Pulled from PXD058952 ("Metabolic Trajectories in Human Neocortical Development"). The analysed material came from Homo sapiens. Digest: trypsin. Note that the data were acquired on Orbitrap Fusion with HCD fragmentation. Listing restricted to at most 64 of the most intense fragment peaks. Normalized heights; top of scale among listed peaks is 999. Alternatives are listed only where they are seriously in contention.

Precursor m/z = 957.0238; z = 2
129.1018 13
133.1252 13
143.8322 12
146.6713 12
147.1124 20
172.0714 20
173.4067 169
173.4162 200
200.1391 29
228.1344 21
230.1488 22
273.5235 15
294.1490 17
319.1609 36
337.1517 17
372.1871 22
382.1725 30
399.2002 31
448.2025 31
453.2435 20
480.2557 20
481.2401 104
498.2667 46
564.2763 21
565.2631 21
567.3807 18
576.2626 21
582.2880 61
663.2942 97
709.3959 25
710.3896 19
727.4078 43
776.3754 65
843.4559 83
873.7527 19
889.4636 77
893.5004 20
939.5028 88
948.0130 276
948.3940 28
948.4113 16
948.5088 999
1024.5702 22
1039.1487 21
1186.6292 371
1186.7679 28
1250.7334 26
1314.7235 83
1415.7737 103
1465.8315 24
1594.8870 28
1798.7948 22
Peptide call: QVGNVTKPTVIISQEGDK 0.99
Error: +3.4 ppm
Intensity explained: 79%
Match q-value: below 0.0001
Protein match: Fatty acid-binding protein, brain (FABP7, O15540)
Protein positions: 32-49
Species: Homo sapiens
Observed mass: 1912.033 Da
Residues whose order the peaks leave open: Q1-V2, G3-N4, P8-V10, G16-D17
Identified fragments: 948.5088 (prec-NH3 2+), 1186.6292 (y11), 948.0130 (prec-H2O 2+), 481.2401 (b5-NH3), 1415.7737 (y13), 663.2942 (y6), 843.4559 (y16 2+), 1314.7235 (y12), 889.4636 (y8), 776.3754 (y7), 582.2880 (b6-NH3), 498.2667 (b5), 727.4078 (b7), 319.1609 (y3), 448.2025 (y4), 399.2002 (b4), 382.1725 (b4-NH3), 200.1391 (a2), 1594.8870 (b15), 1250.7334 (b12), 709.3959 (b7-H2O), 1465.8315 (b14), 372.1871 (int. GNVT), 230.1488 (int. TK), 1024.5702 (b10), 228.1344 (b2), 576.2626 (y5), 172.0714 (int. GN), 147.1124 (y1), 480.2557 (b5-H2O), 710.3896 (b7-NH3), 129.1018 (y1-H2O)